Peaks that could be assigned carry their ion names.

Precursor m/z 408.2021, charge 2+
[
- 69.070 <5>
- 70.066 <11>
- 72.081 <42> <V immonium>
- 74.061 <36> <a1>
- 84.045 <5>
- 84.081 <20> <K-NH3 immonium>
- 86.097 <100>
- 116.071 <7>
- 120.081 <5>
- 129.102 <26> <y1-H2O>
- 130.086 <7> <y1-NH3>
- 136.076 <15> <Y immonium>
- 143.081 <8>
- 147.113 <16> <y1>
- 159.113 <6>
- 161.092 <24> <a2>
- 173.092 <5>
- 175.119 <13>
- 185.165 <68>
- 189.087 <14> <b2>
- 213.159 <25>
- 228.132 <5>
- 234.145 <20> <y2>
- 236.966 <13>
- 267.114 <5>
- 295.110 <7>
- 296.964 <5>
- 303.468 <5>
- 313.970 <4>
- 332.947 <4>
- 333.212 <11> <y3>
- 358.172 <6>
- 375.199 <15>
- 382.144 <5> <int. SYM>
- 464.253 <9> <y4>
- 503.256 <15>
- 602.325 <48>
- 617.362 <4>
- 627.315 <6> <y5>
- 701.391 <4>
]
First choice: TSYMVSK
Probability: 99%
Chemical formula: C35H58N8O12S | Precursor error: +0.2 ppm | Explained intensity: 39% | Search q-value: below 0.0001 | Protein's organism: Bacillus atrophaeus | Precursor neutral mass: 814.390 Da | Residues the ladder does not order: T1-S2
Probably mixed in: IVVQAER, 2+, precursor 407.74. Ions: 175.119 -> y1 | 213.159 -> b2 | 375.199 -> y3 | 503.256 -> y4 | 602.325 -> y5 | 701.391 -> y6

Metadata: The sample originates from Bacillus atrophaeus ATCC 9372. Conditions of this sample: strain: ATCC 9372; material: spores; extract: SDS-PAGE single band, trypsin digest. Cleavage enzyme: trypsin. Instrument of acquisition: Q Exactive HF.